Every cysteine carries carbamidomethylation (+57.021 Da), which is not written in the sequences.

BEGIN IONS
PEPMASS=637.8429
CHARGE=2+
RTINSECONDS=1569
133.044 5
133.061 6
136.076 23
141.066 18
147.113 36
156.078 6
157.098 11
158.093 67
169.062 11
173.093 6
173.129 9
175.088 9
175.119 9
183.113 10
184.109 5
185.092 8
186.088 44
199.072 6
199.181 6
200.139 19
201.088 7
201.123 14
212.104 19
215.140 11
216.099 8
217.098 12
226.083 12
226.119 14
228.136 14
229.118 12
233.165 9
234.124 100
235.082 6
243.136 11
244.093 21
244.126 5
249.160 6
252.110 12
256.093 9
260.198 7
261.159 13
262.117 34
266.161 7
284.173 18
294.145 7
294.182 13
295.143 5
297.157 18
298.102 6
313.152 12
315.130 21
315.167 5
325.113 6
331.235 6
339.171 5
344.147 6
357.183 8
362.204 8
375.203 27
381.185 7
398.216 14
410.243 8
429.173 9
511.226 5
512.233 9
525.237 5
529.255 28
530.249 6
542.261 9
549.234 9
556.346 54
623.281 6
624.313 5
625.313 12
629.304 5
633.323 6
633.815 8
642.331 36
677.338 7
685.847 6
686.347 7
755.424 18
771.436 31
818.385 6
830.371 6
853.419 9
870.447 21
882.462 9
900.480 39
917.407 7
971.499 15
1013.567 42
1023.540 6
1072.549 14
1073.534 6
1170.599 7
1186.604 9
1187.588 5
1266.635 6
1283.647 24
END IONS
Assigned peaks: 147.113 (y1 +K), 260.198 (y2 +L), 331.235 (y3 +A), 556.346 (y5 +PQ), 771.436 (y7 +SQ), 900.480 (y8 +E), 1013.567 (y9 +L), 262.117 (b2 +NF), 375.203 (b3 +L), 882.462 (y8-H2O), 234.124 (a2), 295.143 (internal SQP-H2O), 297.157 (internal PQA), 313.152 (internal SQP), 410.243 (internal PQAL)
Best candidate: NFLESQPQALK
Reliability: 99%
Mods: none
Elemental formula: C57H91N15O18
Precursor error: +3.6 ppm
Matched intensity: 31%
Probably mixed in: NAENISPNTTDLIMNHK [z=3] - 186.088 (b2), 284.173 (y2), 315.130 (b3), 398.216 (y3), 429.173 (b4), 529.255 (y4), 542.261 (b5), 755.424 (y6), 870.447 (y7), 971.499 (y8), 1072.549 (y9), 1283.647 (y11)

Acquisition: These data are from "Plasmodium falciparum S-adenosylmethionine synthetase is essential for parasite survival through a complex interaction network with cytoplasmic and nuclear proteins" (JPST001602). Sample conditions: organism: Plasmodium falciparum; strain: NF54; extract: streptavidin pull-down of biotinylated proteins; method: nanoLC-MS/MS Orbitrap Exploris 480 DDA positive mode. Cleavage enzyme: trypsin. Fragmentation method: HCD.